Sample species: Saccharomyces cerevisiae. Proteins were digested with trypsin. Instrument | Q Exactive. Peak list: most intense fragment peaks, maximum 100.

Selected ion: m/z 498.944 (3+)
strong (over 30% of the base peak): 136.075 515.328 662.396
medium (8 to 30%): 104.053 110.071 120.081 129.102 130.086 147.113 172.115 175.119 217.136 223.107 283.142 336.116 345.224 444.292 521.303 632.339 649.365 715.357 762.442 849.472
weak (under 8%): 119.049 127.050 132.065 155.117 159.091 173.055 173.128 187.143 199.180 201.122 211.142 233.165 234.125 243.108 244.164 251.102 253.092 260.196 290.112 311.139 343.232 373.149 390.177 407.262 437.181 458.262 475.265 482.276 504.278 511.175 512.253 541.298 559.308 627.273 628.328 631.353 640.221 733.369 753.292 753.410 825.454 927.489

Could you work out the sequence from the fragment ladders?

Converting the precursor at m/z 498.944 (3+) to neutral mass gives 1493.810 Da.

y series, C-terminal end first, starting from the mass of water plus a proton (19.018):
y1 147.113: +128.095 = K
y2 260.196: +113.083 = L/I
y3 407.262: +147.066 = F
y4 521.303: +114.041 = N
y5 649.365: +128.062 = Q
y6 762.442: +113.077 = L/I
y7 849.472: +87.030 = S
MH+ minus the last y ion: 645.35 = an unread stretch

Reading the b ions from the N-terminus, with a proton (1.007) as the start:
b? 343.232: +342.225 = an unread stretch
b? 458.262: +115.030 = D
b? 559.308: +101.046 = T
b? 733.369: +174.061 = a gap consistent with S + S

Given the precursor mass, the b ion at 559.308 and the y ion at 849.472 break bonds that are 87.04 apart: S

That gives (342.225 Da)DTSSLQNFLK; these steps do not settle the rest. Each L may be isoleucine.

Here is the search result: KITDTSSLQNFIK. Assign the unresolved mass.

- KIT: calculated 342.227, observed 342.225
Whole peptide: calculated 1493.809 Da, measured 1493.810.

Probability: 0.99
Peaks accounted for: 147.11 y1+, 260.20 y2+, 407.26 y3+, 521.30 y4+, 649.37 y5+, 762.44 y6+, 849.47 y7+, 343.23 b3+, 458.26 b4+, 559.31 b5+, 733.37 b7+, 129.10 y1-H2O+, 130.09 y1-NH3+, 504.28 y4-NH3+, 632.34 y5-NH3+, 541.30 b5-H2O+, 628.33 b6-H2O+, 715.36 b7-H2O+, 390.18 QNF internal, 120.08 imm. F